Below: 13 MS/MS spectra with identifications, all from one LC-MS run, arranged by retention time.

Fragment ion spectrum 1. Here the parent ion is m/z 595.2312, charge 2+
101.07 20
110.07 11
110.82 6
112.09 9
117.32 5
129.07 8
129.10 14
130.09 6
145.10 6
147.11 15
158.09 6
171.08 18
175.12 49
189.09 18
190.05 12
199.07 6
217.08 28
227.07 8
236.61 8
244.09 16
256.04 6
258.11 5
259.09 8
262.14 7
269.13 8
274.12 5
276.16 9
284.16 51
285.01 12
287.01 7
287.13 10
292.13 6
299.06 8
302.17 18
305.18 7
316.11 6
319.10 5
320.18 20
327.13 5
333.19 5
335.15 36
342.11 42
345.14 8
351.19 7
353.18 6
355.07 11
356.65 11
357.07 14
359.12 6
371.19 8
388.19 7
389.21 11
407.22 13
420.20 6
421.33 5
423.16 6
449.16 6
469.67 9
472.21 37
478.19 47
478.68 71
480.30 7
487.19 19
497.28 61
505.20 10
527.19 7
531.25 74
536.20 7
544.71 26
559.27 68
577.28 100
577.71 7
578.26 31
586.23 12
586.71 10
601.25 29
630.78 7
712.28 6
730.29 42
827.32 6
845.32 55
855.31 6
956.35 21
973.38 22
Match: TDQDEEHC(cam)R 99%
Error: +1.1 ppm | Precursor neutral mass: 1188.448 Da
Peaks accounted for: 175.12 = y1; 335.15 = y2; 472.21 = y3; 601.25 = y4; 730.29 = y5; 845.32 = y6; 423.16 = y6^2; 973.38 = y7; 487.19 = y7^2; 544.71 = y8^2; 217.08 = b2; 345.14 = b3; 855.31 = b7; 158.09 = y1-NH3; 292.13 = y4-H2O^2; 712.28 = y5-H2O; 356.65 = y5-H2O^2; 827.32 = y6-H2O; 956.35 = y7-NH3; 478.19 = y7-H2O^2; 478.68 = y7-NH3^2; 536.20 = y8-NH3^2; 199.07 = b2-H2O; 327.13 = b3-H2O; 189.09 = a2; 586.23 = p-H2O^2; 586.71 = p-NH3^2; 244.09 = internal DQ; 259.09 = internal EE; 359.12 = internal DQD; 101.07 = imm. Q; 110.07 = imm. H; 112.09 = imm. R-NH3

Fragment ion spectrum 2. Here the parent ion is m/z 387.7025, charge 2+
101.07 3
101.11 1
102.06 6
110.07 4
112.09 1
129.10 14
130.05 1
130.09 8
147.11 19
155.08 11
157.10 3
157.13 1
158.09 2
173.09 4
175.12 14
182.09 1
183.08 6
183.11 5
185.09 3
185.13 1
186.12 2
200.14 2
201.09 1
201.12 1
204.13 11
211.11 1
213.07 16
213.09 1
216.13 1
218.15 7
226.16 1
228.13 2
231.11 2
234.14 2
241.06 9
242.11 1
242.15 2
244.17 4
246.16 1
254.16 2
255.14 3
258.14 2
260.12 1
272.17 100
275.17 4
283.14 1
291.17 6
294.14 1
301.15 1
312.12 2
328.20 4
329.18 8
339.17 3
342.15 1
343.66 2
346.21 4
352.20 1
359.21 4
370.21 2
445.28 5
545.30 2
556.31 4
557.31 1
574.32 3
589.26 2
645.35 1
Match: EAEVQAK 99%
Error: -1.9 ppm | Protein's organism: Homo sapiens | Precursor neutral mass: 773.390 Da
Peaks accounted for: 147.11 = y1; 218.15 = y2; 346.21 = y3; 445.28 = y4; 574.32 = y5; 645.35 = y6; 201.09 = b2; 129.10 = y1-H2O; 130.09 = y1-NH3; 200.14 = y2-H2O; 201.12 = y2-NH3; 328.20 = y3-H2O; 329.18 = y3-NH3; 556.31 = y5-H2O; 183.08 = b2-H2O; 312.12 = b3-H2O; 102.06 = a1; 173.09 = a2; 101.07 = imm. Q; 101.11 = imm. K

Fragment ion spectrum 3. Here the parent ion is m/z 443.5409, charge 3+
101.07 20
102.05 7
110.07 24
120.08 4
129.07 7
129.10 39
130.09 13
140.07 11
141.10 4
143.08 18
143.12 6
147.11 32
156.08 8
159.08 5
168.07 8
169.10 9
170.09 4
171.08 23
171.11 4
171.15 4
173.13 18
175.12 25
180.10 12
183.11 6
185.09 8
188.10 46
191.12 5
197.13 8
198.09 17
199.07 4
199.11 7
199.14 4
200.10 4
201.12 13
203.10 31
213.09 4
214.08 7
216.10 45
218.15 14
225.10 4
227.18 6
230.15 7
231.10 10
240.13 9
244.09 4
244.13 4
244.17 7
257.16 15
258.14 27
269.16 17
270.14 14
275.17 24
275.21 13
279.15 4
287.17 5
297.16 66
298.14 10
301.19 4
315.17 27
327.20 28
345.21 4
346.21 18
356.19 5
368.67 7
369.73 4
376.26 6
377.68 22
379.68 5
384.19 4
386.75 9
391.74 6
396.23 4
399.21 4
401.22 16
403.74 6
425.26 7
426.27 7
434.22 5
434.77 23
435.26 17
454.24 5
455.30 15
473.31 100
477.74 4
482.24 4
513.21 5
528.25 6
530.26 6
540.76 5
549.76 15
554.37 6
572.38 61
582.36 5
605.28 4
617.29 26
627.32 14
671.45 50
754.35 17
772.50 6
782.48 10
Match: TEGSSLHSEPER 99%
Error: +0.3 ppm | Protein's organism: Homo sapiens | Precursor neutral mass: 1327.601 Da
Peaks accounted for: 175.12 = y1; 401.22 = y3; 530.26 = y4; 617.29 = y5; 754.35 = y6; 377.68 = y6^2; 434.22 = y7^2; 477.74 = y8^2; 549.76 = y10^2; 231.10 = b2; 384.19 = y3-NH3; 368.67 = y6-H2O^2; 540.76 = y10-H2O^2; 605.28 = y11-H2O^2; 213.09 = b2-H2O; 203.10 = a2; 102.05 = imm. E; 110.07 = imm. H
Probable second peptide in the scan: NTVVPTKK/2 at m/z 443.77, with 147.11 = y1; 216.10 = b2; 275.21 = y2; 315.17 = b3; 376.26 = y3; 473.31 = y4; 572.38 = y5; 671.45 = y6; 772.50 = y7

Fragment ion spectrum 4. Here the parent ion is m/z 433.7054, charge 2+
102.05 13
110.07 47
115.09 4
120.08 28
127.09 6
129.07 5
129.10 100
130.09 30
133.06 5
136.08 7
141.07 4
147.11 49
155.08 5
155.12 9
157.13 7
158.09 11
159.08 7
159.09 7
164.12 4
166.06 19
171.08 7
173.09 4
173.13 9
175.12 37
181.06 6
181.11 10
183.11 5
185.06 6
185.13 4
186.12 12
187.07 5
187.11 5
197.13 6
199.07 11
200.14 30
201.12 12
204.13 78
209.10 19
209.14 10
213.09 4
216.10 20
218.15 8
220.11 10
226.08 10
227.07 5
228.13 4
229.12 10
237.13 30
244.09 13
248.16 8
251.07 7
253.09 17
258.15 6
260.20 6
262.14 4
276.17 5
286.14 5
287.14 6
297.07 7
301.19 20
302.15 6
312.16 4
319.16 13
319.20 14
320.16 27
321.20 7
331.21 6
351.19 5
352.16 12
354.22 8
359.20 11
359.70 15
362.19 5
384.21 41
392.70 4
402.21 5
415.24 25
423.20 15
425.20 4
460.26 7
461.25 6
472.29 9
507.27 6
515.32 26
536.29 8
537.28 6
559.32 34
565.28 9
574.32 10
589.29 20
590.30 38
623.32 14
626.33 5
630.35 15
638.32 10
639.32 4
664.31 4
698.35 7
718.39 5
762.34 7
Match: NESLTM(ox)R 90%
Error: -0.1 ppm | Protein's organism: Homo sapiens | Precursor neutral mass: 865.396 Da
Peaks accounted for: 175.12 = y1; 423.20 = y3; 536.29 = y4; 623.32 = y5; 244.09 = b2; 158.09 = y1-NH3; 359.20 = y3-CH4SO; 472.29 = y4-CH4SO; 559.32 = y5-CH4SO; 226.08 = b2-H2O; 227.07 = b2-NH3; 216.10 = a2; 425.20 = p-NH3^2; 102.05 = imm. E

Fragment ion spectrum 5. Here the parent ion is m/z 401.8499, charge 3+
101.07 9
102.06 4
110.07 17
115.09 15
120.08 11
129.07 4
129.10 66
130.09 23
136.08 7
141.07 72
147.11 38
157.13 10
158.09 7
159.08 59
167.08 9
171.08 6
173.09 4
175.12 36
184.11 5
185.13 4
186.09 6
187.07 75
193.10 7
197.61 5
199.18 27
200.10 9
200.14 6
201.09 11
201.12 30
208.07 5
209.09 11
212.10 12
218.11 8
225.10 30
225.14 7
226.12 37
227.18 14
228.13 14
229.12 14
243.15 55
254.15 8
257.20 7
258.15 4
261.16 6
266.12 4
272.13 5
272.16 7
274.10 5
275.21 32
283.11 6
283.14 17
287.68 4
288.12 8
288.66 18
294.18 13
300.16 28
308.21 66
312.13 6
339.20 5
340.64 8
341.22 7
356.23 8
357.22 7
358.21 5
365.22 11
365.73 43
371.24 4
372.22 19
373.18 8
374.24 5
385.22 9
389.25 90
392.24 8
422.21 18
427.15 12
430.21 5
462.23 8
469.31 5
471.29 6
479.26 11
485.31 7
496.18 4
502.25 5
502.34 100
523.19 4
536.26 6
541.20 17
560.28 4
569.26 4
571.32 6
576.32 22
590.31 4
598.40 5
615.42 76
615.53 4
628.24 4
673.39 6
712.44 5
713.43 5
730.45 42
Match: SHSDNSPNAFK 90%
Error: -3.1 ppm | Protein's organism: Homo sapiens | Precursor neutral mass: 1202.528 Da
Peaks accounted for: 147.11 = y1; 294.18 = y2; 365.22 = y3; 479.26 = y4; 576.32 = y5; 288.66 = y5^2; 225.10 = b2; 312.13 = b3; 427.15 = b4; 541.20 = b5; 628.24 = b6; 129.10 = y1-H2O; 130.09 = y1-NH3; 462.23 = y4-NH3; 523.19 = b5-H2O; 110.07 = imm. H; 120.08 = imm. F

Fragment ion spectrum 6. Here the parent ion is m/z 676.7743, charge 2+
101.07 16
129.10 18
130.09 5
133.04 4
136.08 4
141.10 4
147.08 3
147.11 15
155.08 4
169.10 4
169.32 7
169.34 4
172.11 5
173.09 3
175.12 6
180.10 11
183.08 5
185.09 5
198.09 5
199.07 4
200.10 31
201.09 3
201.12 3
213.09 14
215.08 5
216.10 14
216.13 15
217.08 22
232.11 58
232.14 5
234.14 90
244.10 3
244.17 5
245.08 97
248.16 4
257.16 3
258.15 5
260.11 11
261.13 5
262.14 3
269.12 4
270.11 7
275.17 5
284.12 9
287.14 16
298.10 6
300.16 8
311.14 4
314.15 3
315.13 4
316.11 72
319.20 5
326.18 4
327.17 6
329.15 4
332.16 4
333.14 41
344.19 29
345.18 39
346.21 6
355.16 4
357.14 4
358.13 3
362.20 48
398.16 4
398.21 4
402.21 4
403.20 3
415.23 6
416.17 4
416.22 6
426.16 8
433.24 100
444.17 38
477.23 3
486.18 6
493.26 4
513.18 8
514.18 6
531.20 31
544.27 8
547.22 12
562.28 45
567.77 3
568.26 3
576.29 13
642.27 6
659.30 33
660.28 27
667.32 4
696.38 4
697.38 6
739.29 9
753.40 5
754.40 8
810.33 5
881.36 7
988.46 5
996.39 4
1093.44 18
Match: C(cam)VPDAAGGC(cam)C(cam)GTK 90%
Error: +1.6 ppm | Protein's organism: Homo sapiens | Precursor neutral mass: 1351.534 Da
Peaks accounted for: 147.11 = y1; 248.16 = y2; 739.29 = y7; 810.33 = y8; 881.36 = y9; 996.39 = y10; 1093.44 = y11; 547.22 = y11^2; 260.11 = b2; 129.10 = y1-H2O; 130.09 = y1-NH3; 133.04 = a1; 232.11 = a2

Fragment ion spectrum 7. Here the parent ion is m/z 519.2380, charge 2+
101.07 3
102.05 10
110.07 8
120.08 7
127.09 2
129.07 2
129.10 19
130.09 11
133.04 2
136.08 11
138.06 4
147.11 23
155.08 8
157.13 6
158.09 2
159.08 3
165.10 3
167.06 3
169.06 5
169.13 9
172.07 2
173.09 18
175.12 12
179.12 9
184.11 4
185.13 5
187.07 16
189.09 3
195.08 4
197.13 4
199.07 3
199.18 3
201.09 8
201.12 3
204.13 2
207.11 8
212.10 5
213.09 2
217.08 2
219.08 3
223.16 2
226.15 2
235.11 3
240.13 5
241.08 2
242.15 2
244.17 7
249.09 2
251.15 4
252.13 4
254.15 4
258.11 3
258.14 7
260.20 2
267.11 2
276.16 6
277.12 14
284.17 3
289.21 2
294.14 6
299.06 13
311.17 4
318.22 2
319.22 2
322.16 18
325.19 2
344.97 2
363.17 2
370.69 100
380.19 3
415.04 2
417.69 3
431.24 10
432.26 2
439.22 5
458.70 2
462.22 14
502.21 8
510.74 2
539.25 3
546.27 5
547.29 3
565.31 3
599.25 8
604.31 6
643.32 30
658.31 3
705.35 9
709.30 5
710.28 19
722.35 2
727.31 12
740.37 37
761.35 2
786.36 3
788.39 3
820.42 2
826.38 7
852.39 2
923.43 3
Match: NPVQC(cam)YEK 99%
Error: -3.2 ppm | Precursor neutral mass: 1036.461 Da
Peaks accounted for: 147.11 = y1; 276.16 = y2; 439.22 = y3; 727.31 = y5; 826.38 = y6; 923.43 = y7; 462.22 = y7^2; 212.10 = b2; 311.17 = b3; 129.10 = y1-H2O; 130.09 = y1-NH3; 258.14 = y2-H2O; 709.30 = y5-H2O; 710.28 = y5-NH3; 195.08 = b2-NH3; 294.14 = b3-NH3; 184.11 = a2; 325.19 = internal PVQ; 101.07 = imm. Q; 102.05 = imm. E; 133.04 = imm. C(cam); 136.08 = imm. Y

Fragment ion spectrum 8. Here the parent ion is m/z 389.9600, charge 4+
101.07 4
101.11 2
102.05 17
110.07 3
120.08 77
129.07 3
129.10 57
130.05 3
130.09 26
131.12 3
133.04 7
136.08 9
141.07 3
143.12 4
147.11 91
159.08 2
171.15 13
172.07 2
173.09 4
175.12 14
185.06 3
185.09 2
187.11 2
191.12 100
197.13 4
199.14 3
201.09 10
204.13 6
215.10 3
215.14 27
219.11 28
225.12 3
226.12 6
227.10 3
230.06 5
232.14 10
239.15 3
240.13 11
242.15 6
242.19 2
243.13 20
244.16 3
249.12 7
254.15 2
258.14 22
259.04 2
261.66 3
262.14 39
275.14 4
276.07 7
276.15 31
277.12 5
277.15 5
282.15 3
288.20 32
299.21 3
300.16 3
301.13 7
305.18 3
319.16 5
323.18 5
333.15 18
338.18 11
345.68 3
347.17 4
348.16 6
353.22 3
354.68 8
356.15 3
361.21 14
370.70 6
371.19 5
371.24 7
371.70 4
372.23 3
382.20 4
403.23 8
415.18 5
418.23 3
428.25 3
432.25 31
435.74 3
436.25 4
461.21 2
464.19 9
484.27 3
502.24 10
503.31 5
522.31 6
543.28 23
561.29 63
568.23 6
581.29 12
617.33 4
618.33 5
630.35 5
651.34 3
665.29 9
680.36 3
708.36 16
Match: KIGEEEIQKPEEK 99%
Error: +1.0 ppm | Precursor neutral mass: 1555.811 Da
Peaks accounted for: 147.11 = y1; 276.15 = y2; 502.24 = y4; 630.35 = y5; 436.25 = y7^2; 242.19 = b2; 299.21 = b3; 428.25 = b4; 129.10 = y1-H2O; 130.09 = y1-NH3; 258.14 = y2-H2O; 370.70 = y6-H2O^2; 371.19 = y6-NH3^2; 101.11 = a1; 101.07 = imm. Q; 102.05 = imm. E
Probable second peptide in the scan: AFEAVDK/2 at m/z 390.20, with 219.11 = b2; 262.14 = y2; 348.16 = b3; 361.21 = y3; 432.25 = y4; 561.29 = y5; 708.36 = y6

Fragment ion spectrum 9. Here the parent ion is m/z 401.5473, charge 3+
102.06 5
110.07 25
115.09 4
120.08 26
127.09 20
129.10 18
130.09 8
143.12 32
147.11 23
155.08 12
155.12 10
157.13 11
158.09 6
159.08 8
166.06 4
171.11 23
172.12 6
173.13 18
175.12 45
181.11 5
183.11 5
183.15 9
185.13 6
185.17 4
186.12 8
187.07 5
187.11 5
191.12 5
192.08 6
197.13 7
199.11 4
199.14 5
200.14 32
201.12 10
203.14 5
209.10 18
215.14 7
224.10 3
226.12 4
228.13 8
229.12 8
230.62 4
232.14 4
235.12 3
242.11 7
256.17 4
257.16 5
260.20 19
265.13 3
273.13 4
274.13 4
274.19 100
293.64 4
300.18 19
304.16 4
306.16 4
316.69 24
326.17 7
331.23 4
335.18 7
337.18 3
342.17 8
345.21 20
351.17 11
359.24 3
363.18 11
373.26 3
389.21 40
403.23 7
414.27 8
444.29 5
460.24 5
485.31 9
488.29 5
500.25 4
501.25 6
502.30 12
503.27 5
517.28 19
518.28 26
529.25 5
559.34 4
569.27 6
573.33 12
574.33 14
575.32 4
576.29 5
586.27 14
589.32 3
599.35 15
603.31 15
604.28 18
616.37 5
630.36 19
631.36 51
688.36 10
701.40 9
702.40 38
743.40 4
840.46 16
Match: GPAHPGSPIDVR 99%
Error: -0.2 ppm | Protein's organism: Homo sapiens | Precursor neutral mass: 1201.620 Da
Peaks accounted for: 175.12 = y1; 274.19 = y2; 389.21 = y3; 502.30 = y4; 599.35 = y5; 300.18 = y5^2; 743.40 = y7; 840.46 = y8; 155.08 = b2; 226.12 = b3; 363.18 = b4; 460.24 = b5; 230.62 = b5^2; 604.28 = b7; 351.17 = b8^2; 158.09 = y1-NH3; 257.16 = y2-NH3; 335.18 = y6-NH3^2; 586.27 = b7-H2O; 293.64 = b7-H2O^2; 342.17 = b8-H2O^2; 127.09 = a2; 576.29 = a7; 224.10 = internal PGS-H2O; 242.11 = internal PGS; 306.16 = internal PAH; 326.17 = internal PID; 110.07 = imm. H

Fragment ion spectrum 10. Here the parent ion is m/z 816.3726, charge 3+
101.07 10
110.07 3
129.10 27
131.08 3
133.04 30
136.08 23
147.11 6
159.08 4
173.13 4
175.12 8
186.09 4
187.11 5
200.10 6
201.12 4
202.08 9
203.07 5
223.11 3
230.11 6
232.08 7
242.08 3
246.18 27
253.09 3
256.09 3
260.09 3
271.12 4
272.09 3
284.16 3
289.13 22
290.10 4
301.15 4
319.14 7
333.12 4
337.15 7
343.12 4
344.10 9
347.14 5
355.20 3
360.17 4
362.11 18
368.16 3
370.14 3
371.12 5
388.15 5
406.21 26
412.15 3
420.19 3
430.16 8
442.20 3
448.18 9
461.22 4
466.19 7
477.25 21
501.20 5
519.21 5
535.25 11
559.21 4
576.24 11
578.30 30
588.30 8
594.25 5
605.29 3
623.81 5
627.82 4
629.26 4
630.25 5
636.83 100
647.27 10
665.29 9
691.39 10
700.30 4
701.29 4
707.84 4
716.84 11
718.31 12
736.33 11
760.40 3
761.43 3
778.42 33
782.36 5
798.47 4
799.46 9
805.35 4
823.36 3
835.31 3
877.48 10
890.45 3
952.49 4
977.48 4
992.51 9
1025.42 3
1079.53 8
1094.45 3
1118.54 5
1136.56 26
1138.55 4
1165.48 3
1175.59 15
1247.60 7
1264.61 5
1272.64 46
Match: GGSYTQAASSDSAQGSDVSLTAC(cam)KV 99%
Error: +1.7 ppm | Protein's organism: Homo sapiens | Precursor neutral mass: 2446.096 Da
Peaks accounted for: 246.18 = y2; 406.21 = y3; 477.25 = y4; 578.30 = y5; 778.42 = y7; 877.48 = y8; 992.51 = y9; 1079.53 = y10; 1136.56 = y11; 1264.61 = y12; 202.08 = b3; 466.19 = b5; 594.25 = b6; 665.29 = b7; 736.33 = b8; 823.36 = b9; 1025.42 = b11; 760.40 = y7-H2O; 1118.54 = y11-H2O; 1247.60 = y12-NH3; 623.81 = y12-H2O^2; 347.14 = b4-H2O; 576.24 = b6-H2O; 718.31 = b8-H2O; 805.35 = b9-H2O; 1094.45 = b12-H2O; 1165.48 = b13-H2O; 230.11 = internal AAS; 242.08 = internal GSD-H2O; 260.09 = internal GSD; 272.09 = internal SSD-H2O; 290.10 = internal SSD; 301.15 = internal TQA; 333.12 = internal TAC(cam); 360.17 = internal AC(cam)K; 388.15 = internal QGSD; 461.22 = internal TAC(cam)K; 101.07 = imm. Q; 133.04 = imm. C(cam); 136.08 = imm. Y

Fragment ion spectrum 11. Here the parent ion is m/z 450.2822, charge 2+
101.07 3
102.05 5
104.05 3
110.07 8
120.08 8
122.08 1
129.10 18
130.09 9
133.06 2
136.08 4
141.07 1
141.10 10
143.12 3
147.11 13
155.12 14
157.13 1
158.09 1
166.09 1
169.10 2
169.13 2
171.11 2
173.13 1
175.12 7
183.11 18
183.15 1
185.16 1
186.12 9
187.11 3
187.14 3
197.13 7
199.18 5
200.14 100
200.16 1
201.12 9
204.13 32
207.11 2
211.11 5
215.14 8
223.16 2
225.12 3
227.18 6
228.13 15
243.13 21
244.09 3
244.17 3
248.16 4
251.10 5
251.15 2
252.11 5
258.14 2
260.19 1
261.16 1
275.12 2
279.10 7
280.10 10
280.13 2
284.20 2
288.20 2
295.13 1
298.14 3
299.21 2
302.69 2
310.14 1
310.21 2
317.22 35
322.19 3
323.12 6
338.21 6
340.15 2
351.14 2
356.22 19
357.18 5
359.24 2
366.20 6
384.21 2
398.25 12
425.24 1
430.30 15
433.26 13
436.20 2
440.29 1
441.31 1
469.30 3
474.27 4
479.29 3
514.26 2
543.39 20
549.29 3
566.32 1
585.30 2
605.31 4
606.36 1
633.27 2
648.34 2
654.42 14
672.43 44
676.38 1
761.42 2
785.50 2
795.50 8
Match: VQELLLGK 99%
Error: +1.2 ppm | Protein's organism: Mus musculus | Precursor neutral mass: 898.550 Da
Peaks accounted for: 147.11 = y1; 204.13 = y2; 317.22 = y3; 430.30 = y4; 543.39 = y5; 672.43 = y6; 228.13 = b2; 357.18 = b3; 129.10 = y1-H2O; 130.09 = y1-NH3; 186.12 = y2-H2O; 187.11 = y2-NH3; 299.21 = y3-H2O; 654.42 = y6-H2O; 211.11 = b2-NH3; 340.15 = b3-NH3; 566.32 = b5-NH3; 200.14 = a2; 143.12 = internal LG-CO; 171.11 = internal LG; 199.18 = internal LL-CO; 215.14 = internal EL-CO; 225.12 = internal EL-H2O; 227.18 = internal LL; 243.13 = internal EL; 284.20 = internal LLG; 338.21 = internal ELL-H2O; 356.22 = internal ELL; 469.30 = internal ELLL; 101.07 = imm. Q; 102.05 = imm. E

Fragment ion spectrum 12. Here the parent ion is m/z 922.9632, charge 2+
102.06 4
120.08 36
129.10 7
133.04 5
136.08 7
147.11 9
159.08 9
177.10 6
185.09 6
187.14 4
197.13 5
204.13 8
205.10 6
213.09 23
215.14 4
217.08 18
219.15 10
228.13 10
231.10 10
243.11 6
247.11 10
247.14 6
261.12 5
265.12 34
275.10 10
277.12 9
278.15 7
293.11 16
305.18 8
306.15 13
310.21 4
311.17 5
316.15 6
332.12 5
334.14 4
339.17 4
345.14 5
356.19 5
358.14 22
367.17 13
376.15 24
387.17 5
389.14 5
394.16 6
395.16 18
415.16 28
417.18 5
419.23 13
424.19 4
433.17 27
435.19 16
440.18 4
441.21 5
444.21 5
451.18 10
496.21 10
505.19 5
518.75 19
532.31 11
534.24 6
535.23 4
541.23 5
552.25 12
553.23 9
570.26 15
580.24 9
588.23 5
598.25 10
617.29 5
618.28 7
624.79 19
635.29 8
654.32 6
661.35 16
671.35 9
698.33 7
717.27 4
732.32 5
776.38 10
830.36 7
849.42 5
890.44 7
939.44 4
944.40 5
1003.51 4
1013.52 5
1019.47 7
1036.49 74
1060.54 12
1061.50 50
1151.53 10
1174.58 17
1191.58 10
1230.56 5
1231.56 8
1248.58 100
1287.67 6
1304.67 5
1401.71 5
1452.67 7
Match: SEVQNLLPDTITEEEK 90%
Error: +3.7 ppm | Precursor neutral mass: 1843.912 Da
Peaks accounted for: 147.11 = y1; 534.24 = y4; 635.29 = y5; 849.42 = y7; 1061.50 = y9; 1174.58 = y10; 1287.67 = y11; 1401.71 = y12; 217.08 = b2; 316.15 = b3; 444.21 = b4; 671.35 = b6; 129.10 = y1-H2O; 541.23 = b5-NH3; 654.32 = b6-NH3; 102.06 = imm. E
Probable second peptide in the scan: EYTGFPDPYDELNTGK/2 at m/z 923.41, with 204.13 = y2; 293.11 = b2; 305.18 = y3; 394.16 = b3; 419.23 = y4; 451.18 = b4; 532.31 = y5; 598.25 = b5; 661.35 = y6; 776.38 = y7; 939.44 = y8; 1036.49 = y9; 1151.53 = y10; 1248.58 = y11; 1452.67 = y13

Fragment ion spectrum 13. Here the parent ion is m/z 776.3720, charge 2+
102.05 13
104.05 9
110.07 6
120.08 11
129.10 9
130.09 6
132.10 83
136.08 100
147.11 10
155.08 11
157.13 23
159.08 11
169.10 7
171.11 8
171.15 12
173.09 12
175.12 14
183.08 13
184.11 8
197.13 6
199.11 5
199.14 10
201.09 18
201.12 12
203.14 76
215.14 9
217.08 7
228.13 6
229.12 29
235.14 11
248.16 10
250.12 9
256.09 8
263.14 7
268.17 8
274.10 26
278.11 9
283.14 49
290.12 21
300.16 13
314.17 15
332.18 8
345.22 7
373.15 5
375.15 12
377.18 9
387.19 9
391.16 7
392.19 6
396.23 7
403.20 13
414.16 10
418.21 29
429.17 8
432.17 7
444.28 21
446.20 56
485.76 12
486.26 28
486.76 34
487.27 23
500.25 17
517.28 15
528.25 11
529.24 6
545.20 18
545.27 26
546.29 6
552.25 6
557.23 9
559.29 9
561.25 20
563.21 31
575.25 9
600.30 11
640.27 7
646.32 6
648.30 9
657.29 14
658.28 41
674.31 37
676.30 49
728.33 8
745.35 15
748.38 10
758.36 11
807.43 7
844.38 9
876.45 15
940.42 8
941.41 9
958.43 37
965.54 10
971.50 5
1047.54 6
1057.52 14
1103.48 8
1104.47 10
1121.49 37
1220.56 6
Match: TGDTGMLPANYVEAI 99%
Error: +0.5 ppm | Precursor neutral mass: 1550.729 Da
Peaks accounted for: 132.10 = y1; 203.14 = y2; 332.18 = y3; 876.45 = y8; 159.08 = b2; 274.10 = b3; 375.15 = b4; 432.17 = b5; 563.21 = b6; 676.30 = b7; 844.38 = b9; 958.43 = b10; 1121.49 = b11; 1220.56 = b12; 314.17 = y3-H2O; 256.09 = b3-H2O; 414.16 = b5-H2O; 545.20 = b6-H2O; 658.28 = b7-H2O; 940.42 = b10-H2O; 941.41 = b10-NH3; 1103.48 = b11-H2O; 1104.47 = b11-NH3; 648.30 = a7; 169.10 = internal PA; 173.09 = internal EA-CO; 183.08 = internal EA-H2O; 201.09 = internal EA; 201.12 = internal VE-CO; 217.08 = internal DT; 229.12 = internal VE; 235.14 = internal YV-CO; 250.12 = internal NY-CO; 263.14 = internal YV; 278.11 = internal NY; 283.14 = internal PAN; 290.12 = internal TGM; 300.16 = internal VEA; 377.18 = internal NYV; 396.23 = internal LPAN; 403.20 = internal TGML; 446.20 = internal PANY; 545.27 = internal PANYV; 674.31 = internal PANYVE; 102.05 = imm. E; 104.05 = imm. M; 136.08 = imm. Y

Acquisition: Organisms in this study: Homo sapiens and Mus musculus. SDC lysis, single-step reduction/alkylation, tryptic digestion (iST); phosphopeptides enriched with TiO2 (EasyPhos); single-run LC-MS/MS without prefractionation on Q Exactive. Sample details: material: pancreatic islets. Enzymatic digestion was performed using trypsin. How were the spectra acquired? On Q Exactive, using HCD.